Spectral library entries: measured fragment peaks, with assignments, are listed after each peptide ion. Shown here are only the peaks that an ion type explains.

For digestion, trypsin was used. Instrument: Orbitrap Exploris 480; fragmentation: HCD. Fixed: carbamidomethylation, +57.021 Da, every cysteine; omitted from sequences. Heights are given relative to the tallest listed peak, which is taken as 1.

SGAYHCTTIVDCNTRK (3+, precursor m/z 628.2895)
110.071[0.19] = immonium H;
129.102[0.22] = y1-H2O;
136.075[0.27] = immonium Y;
145.061[0.16] = b2;
216.097[0.12] = b3;
339.671[0.28] = y5(2+);
397.185[0.18] = y6(2+);
430.671[0.23] = b8-H2O(2+);
439.677[0.10] = b8(2+);
446.718[0.23] = y7(2+);
516.218[0.10] = b5;
518.304[0.13] = y4;
556.591[0.08] = y13(3+);
678.335[0.40] = y5;
684.323[0.16] = y11(2+);
752.852[0.25] = y12(2+);
776.336[0.11] = y6-NH3;
777.301[0.10] = b7;
793.361[1.00] = y6;
860.335[0.37] = b8-H2O;
878.345[0.51] = b8;
892.429[0.63] = y7;
973.418[0.21] = b9-H2O;
991.429[0.29] = b9;
1005.513[0.12] = y8
Conf.: high, 99%

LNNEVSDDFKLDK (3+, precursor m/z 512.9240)
102.055[0.23] = immonium E;
120.081[0.35] = immonium F;
129.102[0.88] = y1-H2O;
130.086[0.23] = y1-NH3;
147.113[0.45] = y1;
211.107[0.39] = b2-NH3;
216.098[0.27] = internal-NE-CO;
228.134[0.53] = b2;
229.093[0.29] = internal-NN;
244.093[0.50] = internal-NE;
262.140[0.23] = y2;
325.697[0.40] = y5(2+);
358.135[0.29] = internal-NNE;
375.223[0.26] = y3;
484.239[0.45] = y8(2+);
533.775[0.23] = y9(2+);
765.413[0.47] = y6;
967.471[1.00] = y8;
1066.542[0.36] = y9
Conf.: high, 99%

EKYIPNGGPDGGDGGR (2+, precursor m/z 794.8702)
136.075[0.09] = immonium Y;
240.134[0.13] = b2-H2O;
258.144[0.14] = b2;
289.161[0.08] = y3;
403.199[0.07] = b3-H2O;
405.251[0.02] = internal-KYI;
421.208[0.21] = b3;
506.295[0.06] = a4;
516.280[0.07] = b4-H2O;
518.231[0.09] = y6;
528.228[0.10] = y12(2+);
534.292[0.19] = b4;
584.770[0.04] = y13(2+);
785.866[0.11] = p-H2O(2+);
787.332[0.03] = y9;
844.352[0.04] = y10;
958.396[0.04] = y11;
1038.421[0.04] = y12-NH3;
1055.448[1.00] = y12;
1168.532[0.08] = y13;
1331.596[0.08] = y14
Conf.: high, 99%